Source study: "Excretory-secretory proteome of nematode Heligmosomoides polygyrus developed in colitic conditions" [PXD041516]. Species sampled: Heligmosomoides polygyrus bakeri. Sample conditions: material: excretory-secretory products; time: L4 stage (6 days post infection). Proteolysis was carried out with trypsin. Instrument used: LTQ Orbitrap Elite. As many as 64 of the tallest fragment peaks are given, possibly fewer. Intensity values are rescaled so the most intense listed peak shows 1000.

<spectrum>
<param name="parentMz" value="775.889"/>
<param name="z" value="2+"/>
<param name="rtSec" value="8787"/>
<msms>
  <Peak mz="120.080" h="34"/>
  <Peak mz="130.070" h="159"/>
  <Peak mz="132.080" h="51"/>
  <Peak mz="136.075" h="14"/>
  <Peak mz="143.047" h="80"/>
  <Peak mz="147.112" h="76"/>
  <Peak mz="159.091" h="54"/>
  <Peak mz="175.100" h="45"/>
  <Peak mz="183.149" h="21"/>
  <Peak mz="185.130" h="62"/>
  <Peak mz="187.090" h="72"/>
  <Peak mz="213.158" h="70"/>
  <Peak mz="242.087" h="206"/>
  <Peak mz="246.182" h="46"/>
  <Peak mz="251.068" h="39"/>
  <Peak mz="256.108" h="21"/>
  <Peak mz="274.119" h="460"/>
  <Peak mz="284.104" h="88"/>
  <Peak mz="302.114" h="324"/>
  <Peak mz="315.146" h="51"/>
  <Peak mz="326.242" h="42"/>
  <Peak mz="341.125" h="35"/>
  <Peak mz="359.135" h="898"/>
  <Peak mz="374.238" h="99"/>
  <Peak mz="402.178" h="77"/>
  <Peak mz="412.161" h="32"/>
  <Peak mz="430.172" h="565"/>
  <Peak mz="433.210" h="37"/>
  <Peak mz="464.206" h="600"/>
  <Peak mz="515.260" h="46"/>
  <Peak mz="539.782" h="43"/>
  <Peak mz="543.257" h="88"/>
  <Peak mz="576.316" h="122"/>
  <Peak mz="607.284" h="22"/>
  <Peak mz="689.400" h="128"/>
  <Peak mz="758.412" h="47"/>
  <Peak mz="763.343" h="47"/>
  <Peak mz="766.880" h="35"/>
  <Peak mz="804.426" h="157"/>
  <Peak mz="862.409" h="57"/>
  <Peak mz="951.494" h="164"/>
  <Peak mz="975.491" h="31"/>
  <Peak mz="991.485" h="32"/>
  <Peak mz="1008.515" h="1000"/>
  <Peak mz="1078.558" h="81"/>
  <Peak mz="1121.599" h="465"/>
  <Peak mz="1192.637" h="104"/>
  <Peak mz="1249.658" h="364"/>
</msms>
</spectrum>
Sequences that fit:
  DWGAIGFDLW[+15.9949]QVK	strong, 90%
Theoretical neutral mass: 1549.7565 Da; Explained intensity: 76%; Cleavages seen: 11 of 12; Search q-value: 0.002; Source protein: Calreticulin (crt, Q0VJ74); Location: 306-318; Organism: Heligmosomoides polygyrus; Precursor neutral mass: 1549.763 Da; Order not fixed by the main ion series: D1-W2
Peak annotations:
- y8+, 1008.52
- b3+, 359.14
- b4+, 430.17
- y9+, 1121.60
- a2+, 274.12
- y11+, 1249.66
- b2+, 302.11
- y7+, 951.49
- y6+, 804.43
- y5+, 689.40
- y4+, 576.32
- y10+, 1192.64
- y3+, 374.24
- b2-H2O+, 284.10
- b5+, 543.26
- a4+, 402.18
- y1+, 147.11
- internal AI, 185.13
- imm. W, 159.09
- internal WGA, 315.15
- a5+, 515.26
- y2+, 246.18
- internal IGFD, 433.21
- precursor-H2O++, 766.88
- b3-H2O+, 341.13
- imm. F, 120.08
- b4-H2O+, 412.16
- y8-NH3+, 991.49